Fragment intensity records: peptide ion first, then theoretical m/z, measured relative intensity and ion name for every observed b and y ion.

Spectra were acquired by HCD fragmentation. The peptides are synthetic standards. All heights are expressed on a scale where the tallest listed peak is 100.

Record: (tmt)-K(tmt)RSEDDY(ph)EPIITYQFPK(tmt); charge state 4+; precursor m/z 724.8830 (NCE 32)
```
473.328   100 <y2>
886.437   50 <b10²⁺>
553.599   36 <b9³⁺>
781.369   32 <b8²⁺>
620.397   26 <y3>
942.979   22 <b11²⁺>
237.168   17 <y2²⁺>
376.276   16 <y1>
748.456   12 <y4>
521.248   8 <b8³⁺>
829.895   8 <b9²⁺>
591.294   7 <b10³⁺>
662.671   7 <b12³⁺>
595.333   6 <b6²⁺>
993.503   6 <b12²⁺>
1139.064   5 <b14²⁺>
310.702   4 <y3²⁺>
537.819   3 <b5²⁺>
808.734   3 <b15³⁺>
911.519   3 <y5>
1012.567   3 <y6>
628.988   2 <b11³⁺>
716.847   2 <b7²⁺>
717.025   2 <b13³⁺>
1075.035   2 <b13²⁺>
```

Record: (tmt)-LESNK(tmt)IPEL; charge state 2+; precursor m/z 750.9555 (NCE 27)
```
572.361   100 <b6²⁺>
685.408   32 <b8²⁺>
358.197   16 <y3>
515.818   9 <b5²⁺>
472.297   8 <b2>
343.254   7 <b1>
1143.714   7 <b6>
620.887   3 <b7²⁺>
1029.614   3 <y7>
1158.657   3 <y8>
471.281   2 <y4>
559.329   2 <b3>
673.372   2 <b4>
1030.630   2 <b5>
828.539   1 <y5>
942.582   1 <y6>
```

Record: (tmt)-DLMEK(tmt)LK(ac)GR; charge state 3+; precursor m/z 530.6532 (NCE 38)
```
623.381   100 <y8²⁺>
594.857   73 <b6²⁺>
538.315   66 <b5²⁺>
708.420   63 <b8²⁺>
345.197   47 <b1>
679.910   44 <b7²⁺>
175.119   39 <y1>
436.798   32 <y5²⁺>
566.839   23 <y7²⁺>
458.281   19 <b2>
589.322   14 <b3>
501.319   13 <y6²⁺>
515.330   13 <y4>
402.246   12 <y3>
232.140   9 <y2>
```

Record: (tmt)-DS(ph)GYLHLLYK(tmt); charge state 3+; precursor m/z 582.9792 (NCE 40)
```
539.339   100 <y2>
652.423   100 <y3>
376.276   66 <y1>
845.364   49 <b5>
765.507   46 <y4>
491.715   41 <b6²⁺>
732.280   40 <b4>
345.197   13 <b1>
451.787   8 <y5²⁺>
512.195   7 <b2>
548.257   5 <b7²⁺>
902.566   4 <y5>
569.217   3 <b3>
982.423   2 <b6>
```

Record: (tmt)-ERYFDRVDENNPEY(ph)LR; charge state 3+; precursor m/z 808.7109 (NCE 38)
```
175.119   100 <y1>
655.838   84 <b8²⁺>
757.328   73 <y5>
777.381   49 <b10²⁺>
470.740   40 <b5²⁺>
940.473   33 <b5>
531.233   30 <y3>
742.830   29 <y11²⁺>
834.402   29 <b11²⁺>
548.790   18 <b6²⁺>
947.450   18 <b13²⁺>
359.213   15 <b1>
871.371   15 <y6>
288.203   14 <y2>
720.359   14 <b9²⁺>
1114.456   14 <y8>
985.414   13 <y7>
598.325   12 <b7²⁺>
515.314   9 <b2>
379.168   8 <y5²⁺>
1229.483   7 <y9>
660.275   5 <y4>
678.377   5 <b3>
955.409   5 <y14²⁺>
258.161   4 <b2²⁺>
1125.507   4 <b15²⁺>
1328.552   4 <y10>
882.929   3 <b12²⁺>
1068.965   3 <b14²⁺>
339.692   2 <b3²⁺>
413.226   2 <b4²⁺>
```

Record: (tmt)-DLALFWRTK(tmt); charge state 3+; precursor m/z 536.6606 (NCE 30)
```
477.323   100 <y2>
642.402   100 <b4>
632.392   80 <y8²⁺>
789.471   80 <b5>
566.329   60 <b7²⁺>
345.197   40 <b1>
376.276   40 <y1>
529.318   40 <b3>
575.850   20 <y7²⁺>
```

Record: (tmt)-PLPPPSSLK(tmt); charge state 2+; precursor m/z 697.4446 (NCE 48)
```
440.307   100 <b2>
376.276   88 <y1>
760.477   63 <y5>
857.529   59 <y6>
327.223   37 <b1>
663.424   32 <y4>
576.392   30 <y3>
489.360   28 <y2>
954.582   16 <y7>
429.268   12 <y6²⁺>
380.742   9 <y5²⁺>
537.360   5 <b3>
```

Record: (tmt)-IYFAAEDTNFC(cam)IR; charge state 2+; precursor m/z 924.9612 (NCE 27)
```
924.503   100 <b6>
343.254   40 <b1>
810.393   29 <y6>
1039.530   20 <b7>
506.318   19 <b2>
653.386   14 <b3>
1506.668   12 <y12>
724.423   11 <b4>
175.119   10 <y1>
1196.536   8 <y10>
795.460   7 <b5>
1125.499   7 <y9>
1343.605   7 <y11>
1054.462   5 <y8>
288.203   3 <y2>
448.234   3 <y3>
595.302   2 <y4>
709.345   2 <y5>
1254.620   2 <b9>
1401.689   2 <b10>
1140.578   1 <b8>
1561.719   1 <b11>
```

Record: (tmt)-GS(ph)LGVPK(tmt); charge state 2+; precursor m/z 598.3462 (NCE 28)
```
473.328   100 <y2>
723.364   28 <b5>
629.418   18 <y4>
454.190   17 <b2>
742.502   17 <y5>
287.192   9 <b1>
624.296   7 <b4>
376.276   6 <y1>
572.397   6 <y3>
567.274   4 <b3>
```